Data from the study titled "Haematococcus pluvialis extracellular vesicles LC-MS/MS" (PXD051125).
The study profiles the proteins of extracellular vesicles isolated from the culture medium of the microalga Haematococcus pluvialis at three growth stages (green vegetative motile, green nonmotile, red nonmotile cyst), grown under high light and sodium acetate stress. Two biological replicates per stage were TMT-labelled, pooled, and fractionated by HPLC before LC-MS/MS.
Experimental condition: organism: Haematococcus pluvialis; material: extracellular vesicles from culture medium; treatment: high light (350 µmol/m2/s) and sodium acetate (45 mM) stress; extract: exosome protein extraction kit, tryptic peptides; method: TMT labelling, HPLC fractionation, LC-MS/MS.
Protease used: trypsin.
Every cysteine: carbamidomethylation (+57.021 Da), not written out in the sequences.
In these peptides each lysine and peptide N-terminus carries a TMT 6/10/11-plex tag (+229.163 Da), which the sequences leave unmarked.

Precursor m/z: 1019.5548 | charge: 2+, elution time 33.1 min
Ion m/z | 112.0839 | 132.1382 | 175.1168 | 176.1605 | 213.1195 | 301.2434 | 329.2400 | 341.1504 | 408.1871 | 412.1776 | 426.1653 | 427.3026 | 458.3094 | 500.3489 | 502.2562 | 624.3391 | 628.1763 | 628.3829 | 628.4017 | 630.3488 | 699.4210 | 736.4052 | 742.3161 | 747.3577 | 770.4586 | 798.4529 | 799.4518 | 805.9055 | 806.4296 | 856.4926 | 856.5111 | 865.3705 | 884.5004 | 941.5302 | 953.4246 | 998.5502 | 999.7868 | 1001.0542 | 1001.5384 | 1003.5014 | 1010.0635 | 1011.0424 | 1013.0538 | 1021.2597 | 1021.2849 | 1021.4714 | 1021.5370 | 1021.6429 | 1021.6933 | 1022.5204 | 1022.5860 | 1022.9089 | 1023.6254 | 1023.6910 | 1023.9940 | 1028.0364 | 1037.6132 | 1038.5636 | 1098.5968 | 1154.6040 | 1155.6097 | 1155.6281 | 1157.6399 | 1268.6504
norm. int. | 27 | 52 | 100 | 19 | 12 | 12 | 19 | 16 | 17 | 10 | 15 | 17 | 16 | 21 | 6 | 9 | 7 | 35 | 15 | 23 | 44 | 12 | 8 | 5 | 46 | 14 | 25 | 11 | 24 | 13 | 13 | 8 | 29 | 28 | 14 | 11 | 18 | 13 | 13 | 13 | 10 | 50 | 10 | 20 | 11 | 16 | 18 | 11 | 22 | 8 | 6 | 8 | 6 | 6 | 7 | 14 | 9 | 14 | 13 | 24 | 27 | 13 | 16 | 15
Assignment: VVAEAANGPTTPAGDAVLR
Certainty: secure, 99%
Runners-up: -
Modified residues: only the fixed ones
Elemental formula: C85[13C]4H149N24[15N]O29
Theoretical neutral mass: 2037.1058 Da
Mass error: -5.3 ppm
Bonds covered: 12 of 18
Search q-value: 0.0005
From protein: Glutamate dehydrogenase (A0A2K9RG56)
Precursor neutral mass: 2037.095 Da
Residues whose order the peaks leave open: A3-E4, P12-A13, G14-D15, A16-L18
Interpreted peaks: y1 175.1168; y4 458.3094; y6 630.3488; y8 798.4529; y12 1154.6040; y13 1268.6504; y17++ 805.9055; b1 329.2400; b4 628.3829; b5 699.4210; b6 770.4586; b7 884.5004; b8 941.5302; b9 1038.5636; b9-NH3 1021.5370; a1 301.2434; prec-NH3++ 1011.0424; PAGDA internal 412.1776; y12 isotope 1155.6097